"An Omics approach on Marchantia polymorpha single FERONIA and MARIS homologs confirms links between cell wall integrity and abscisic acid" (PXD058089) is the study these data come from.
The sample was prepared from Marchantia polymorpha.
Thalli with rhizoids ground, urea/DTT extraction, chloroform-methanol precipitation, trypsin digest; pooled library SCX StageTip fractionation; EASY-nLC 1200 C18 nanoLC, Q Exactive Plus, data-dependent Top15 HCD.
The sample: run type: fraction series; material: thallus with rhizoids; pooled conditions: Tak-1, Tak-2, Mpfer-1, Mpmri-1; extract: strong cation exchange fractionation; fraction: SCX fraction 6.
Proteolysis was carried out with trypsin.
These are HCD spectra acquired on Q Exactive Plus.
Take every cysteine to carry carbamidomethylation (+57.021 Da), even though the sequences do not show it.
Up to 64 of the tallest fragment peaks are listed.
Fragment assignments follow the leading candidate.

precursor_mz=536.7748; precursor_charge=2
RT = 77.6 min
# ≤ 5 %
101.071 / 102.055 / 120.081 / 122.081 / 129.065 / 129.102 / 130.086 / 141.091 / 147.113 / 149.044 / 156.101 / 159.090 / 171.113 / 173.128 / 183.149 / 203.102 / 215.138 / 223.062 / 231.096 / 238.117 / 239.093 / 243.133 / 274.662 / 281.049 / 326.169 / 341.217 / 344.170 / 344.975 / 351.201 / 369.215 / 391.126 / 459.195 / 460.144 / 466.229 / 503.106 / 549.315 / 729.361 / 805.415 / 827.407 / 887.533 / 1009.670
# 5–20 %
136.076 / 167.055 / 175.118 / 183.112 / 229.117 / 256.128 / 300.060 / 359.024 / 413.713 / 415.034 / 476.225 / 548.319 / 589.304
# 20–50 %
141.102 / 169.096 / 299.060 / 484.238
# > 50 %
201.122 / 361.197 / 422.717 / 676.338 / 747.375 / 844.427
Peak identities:
  175.118 y1 +R
  361.197 y2 +W
  476.225 y3 +D
  589.304 y4 +I
  676.338 y5 +S
  747.375 y6 +A
  844.427 y7 +P
  422.717 y7^2
  229.117 b2 +DL
  326.169 b3 +P
  484.238 b5 +AS
  344.170 y2-NH3
  459.195 y3-NH3
  729.361 y6-H2O
  827.407 y7-NH3
  413.713 y7-H2O^2
  466.229 b5-H2O
  201.122 a2
  141.102 internal PA-CO
  169.096 internal PA
  238.117 internal PAS-H2O
  256.128 internal PAS
  159.090 Imm-W
Match: DLPASIDWR (secure)
Modifications: none
Formula: C48H73N13O15
Theoretical neutral mass: 1071.5349 Da
Explained intensity: 79%
Bond coverage: 7 of 8
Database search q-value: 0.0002
Protein: Granulins domain-containing protein (AXG93_223s1220, A0A176W807)
Location: 168-176
Taxon: Marchantia polymorpha
Measured neutral mass: 1071.535 Da
Order not shown by the fragments: D1-L2